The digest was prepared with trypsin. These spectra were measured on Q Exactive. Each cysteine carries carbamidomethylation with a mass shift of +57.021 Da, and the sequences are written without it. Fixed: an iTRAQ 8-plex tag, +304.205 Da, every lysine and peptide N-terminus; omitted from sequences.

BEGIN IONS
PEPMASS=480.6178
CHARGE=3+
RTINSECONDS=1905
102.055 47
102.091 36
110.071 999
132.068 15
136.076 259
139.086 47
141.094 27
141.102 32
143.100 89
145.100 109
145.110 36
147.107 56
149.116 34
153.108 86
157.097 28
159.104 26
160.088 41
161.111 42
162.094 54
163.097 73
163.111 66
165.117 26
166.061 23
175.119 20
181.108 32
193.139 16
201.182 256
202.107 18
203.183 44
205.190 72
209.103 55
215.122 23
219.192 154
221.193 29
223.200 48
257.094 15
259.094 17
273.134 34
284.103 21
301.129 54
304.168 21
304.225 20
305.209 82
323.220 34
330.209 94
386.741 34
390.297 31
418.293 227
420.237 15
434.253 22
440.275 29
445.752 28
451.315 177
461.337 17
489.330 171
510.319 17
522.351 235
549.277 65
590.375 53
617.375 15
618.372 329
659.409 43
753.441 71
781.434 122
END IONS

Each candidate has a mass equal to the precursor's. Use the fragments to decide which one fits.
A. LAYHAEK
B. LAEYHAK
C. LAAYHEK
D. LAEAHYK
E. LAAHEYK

It's B: LAEYHAK. Matched b and y ions by option: 3 for A, 8 for B, 3 for C, 4 for D and 3 for E.

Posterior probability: 99%
Assigned peaks:
mz,ion
102.055,imm(E)
110.071,imm(H)
136.076,imm(Y)
181.108,HA-28 internal
209.103,HA internal
273.134,YH-28 internal
301.129,YH internal
305.209,cleaved tag
330.209,y3^2
390.297,a1
418.293,b1
451.315,y1
461.337,a2
489.330,b2
522.351,y2
590.375,a3
618.372,b3
659.409,y3
753.441,a4
781.434,b4